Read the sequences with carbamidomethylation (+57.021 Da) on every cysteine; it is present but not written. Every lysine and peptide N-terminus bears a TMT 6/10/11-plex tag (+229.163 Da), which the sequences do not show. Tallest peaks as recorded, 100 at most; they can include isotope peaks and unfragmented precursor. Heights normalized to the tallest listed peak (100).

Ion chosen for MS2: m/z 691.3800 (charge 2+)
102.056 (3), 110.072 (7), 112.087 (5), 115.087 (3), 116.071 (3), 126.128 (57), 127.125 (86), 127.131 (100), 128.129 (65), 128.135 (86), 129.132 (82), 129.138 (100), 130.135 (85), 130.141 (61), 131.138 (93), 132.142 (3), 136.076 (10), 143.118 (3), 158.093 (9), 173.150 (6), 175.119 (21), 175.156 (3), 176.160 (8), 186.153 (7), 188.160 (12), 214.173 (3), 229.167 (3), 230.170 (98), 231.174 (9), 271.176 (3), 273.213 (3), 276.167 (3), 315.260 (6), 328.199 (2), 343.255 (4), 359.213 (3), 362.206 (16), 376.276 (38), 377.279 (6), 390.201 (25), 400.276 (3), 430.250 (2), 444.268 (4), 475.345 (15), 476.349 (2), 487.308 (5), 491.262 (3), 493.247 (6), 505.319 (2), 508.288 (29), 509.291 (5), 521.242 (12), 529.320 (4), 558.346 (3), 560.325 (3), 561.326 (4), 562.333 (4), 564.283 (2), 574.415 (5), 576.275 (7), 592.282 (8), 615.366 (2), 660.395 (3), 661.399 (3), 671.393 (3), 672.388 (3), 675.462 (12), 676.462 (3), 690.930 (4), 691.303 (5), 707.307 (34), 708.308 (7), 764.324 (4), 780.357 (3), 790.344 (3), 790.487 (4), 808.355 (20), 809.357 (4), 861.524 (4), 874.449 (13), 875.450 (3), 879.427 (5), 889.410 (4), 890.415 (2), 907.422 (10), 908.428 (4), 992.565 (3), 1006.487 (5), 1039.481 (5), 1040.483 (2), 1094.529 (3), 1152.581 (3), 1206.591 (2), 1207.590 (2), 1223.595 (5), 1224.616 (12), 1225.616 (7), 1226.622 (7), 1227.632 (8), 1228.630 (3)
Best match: CMADTVVK
Confidence: good
PTMs: only the fixed ones
Elemental formula: C53[13C]8H106N12[15N]2O17S2
Share of listed intensity explained: 79%
Bonds covered: 7 of 7
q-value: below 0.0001
Protein's organism: Mus musculus
Neutral mass: 1380.745 Da
Order not fixed by the main ion series: none
Annotated peaks: 126.128 [reporter ion], 127.125 [reporter ion], 127.131 [reporter ion], 128.129 [reporter ion], 128.135 [reporter ion], 129.132 [reporter ion], 129.138 [reporter ion], 130.135 [reporter ion], 130.141 [reporter ion], 131.138 [reporter ion], 132.142 [reporter ion 13C], 230.170 [tag ion], 231.174 [tag ion 13C], 362.206 [a(1)], 376.276 [y(1)], 377.279 [y(1) 13C], 390.201 [b(1)], 475.345 [y(2)], 476.349 [y(2) 13C], 493.247 [a(2)], 521.242 [b(2)], 564.283 [a(3)], 574.415 [y(3)], 592.282 [b(3)], 675.462 [y(4)], 676.462 [y(4) 13C], 707.307 [b(4)], 708.308 [b(4) 13C], 780.357 [a(5)], 790.344 [b(5)-H2O], 790.487 [y(5)], 808.355 [b(5)], 809.357 [b(5) 13C], 861.524 [y(6)], 879.427 [a(6)], 889.410 [b(6)-H2O], 890.415 [b(6)-H2O 13C], 907.422 [b(6)], 908.428 [b(6) 13C], 992.565 [y(7)], 1006.487 [b(7)]

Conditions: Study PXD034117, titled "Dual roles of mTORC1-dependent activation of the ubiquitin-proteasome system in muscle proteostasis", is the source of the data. Species sampled: Mus musculus. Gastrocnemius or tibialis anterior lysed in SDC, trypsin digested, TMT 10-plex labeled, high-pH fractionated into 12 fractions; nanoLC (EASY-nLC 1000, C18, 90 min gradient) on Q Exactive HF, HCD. Experimental condition: material: skeletal muscle. The proteins were cleaved with trypsin. The instrument in this experiment was Q Exactive HF.